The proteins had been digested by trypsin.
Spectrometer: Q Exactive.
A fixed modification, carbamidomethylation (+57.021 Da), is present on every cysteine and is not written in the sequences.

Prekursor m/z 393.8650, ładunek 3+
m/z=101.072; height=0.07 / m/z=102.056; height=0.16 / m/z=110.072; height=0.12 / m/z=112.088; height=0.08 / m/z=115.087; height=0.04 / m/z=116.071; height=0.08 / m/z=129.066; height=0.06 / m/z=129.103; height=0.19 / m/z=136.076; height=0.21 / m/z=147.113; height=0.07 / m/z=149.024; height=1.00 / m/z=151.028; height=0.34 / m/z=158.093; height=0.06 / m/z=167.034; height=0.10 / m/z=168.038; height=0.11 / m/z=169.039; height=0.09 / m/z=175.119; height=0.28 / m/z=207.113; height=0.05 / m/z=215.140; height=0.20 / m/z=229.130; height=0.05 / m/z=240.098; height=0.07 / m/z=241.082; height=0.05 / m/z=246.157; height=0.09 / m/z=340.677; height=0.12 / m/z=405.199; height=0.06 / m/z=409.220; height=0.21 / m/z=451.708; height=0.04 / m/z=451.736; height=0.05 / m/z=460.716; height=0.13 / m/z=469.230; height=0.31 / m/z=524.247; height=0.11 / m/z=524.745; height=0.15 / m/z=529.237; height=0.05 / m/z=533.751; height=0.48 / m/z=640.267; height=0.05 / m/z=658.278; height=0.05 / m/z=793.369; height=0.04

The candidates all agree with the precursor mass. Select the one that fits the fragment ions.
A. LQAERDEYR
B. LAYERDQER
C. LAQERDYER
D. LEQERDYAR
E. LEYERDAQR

Pick D, LEQERDYAR. Looking at matched b and y ions, we get 2 for A, 2 for B, 2 for C, 8 for D and 3 for E.

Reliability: very high
Assignments:
- y8^2, 533.751
- y7^2, 469.230
- y1, 175.119
- y3, 409.220
- immonium Y, 136.076
- a2, 215.140
- immonium E, 102.056
- y8-18^2, 524.745
- y7-17^2, 460.716
- y5^2, 340.677
- y4, 524.247
- y2, 246.157
- immonium R-17, 112.088
- immonium Q, 101.072
- y6^2, 405.199
- y1-17, 158.093
- internal-QERD, 529.237
- y2-17, 229.130